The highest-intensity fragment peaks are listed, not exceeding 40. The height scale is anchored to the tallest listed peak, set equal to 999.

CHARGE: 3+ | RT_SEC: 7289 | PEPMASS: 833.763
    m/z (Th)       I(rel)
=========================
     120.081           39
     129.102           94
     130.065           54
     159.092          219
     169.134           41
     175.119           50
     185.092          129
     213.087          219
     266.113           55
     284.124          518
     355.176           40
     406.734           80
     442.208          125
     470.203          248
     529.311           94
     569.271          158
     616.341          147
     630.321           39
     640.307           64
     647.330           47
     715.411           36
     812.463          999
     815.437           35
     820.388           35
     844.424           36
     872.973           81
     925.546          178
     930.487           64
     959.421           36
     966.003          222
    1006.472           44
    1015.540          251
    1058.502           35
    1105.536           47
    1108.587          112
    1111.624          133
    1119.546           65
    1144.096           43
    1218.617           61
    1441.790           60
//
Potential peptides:
1. DPAWVADGFVSDKWLPVSPVTGR | secure, 99%
Modifications: none | Monoisotopic mass: 2498.2594 Da | Cleavages seen: 15 of 22 | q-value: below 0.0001 | Stretches of unproven order: D1-P2, G8-F9, S11-K13, P19-G22
Identified fragments:
ion	m/z
imm F	120.08
imm W	159.09
y1	175.12
a2	185.09
b2	213.09
b3-H2O	266.11
b3	284.12
internal PAW	355.18
y8^2+	406.73
a4	442.21
b4	470.20
y5	529.31
b5	569.27
y6	616.34
b6	640.31
y7	715.41
y8	812.46
y16^2+	872.97
y9	925.55
y17^2+	930.49
b9	959.42
y18^2+	966.00
y19^2+	1015.54
b10	1058.50
y20^2+	1108.59
y10	1111.62
y21^2+	1144.10
y13	1441.79

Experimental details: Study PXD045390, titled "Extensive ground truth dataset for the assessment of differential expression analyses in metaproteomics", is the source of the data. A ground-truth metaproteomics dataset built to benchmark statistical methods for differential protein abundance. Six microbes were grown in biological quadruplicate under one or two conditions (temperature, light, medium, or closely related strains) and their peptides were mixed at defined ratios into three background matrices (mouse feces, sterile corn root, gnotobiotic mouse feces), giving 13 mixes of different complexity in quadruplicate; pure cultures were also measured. The proteins underwent trypsin digestion. The spectra come from Orbitrap Exploris 480, and fragmentation was by HCD.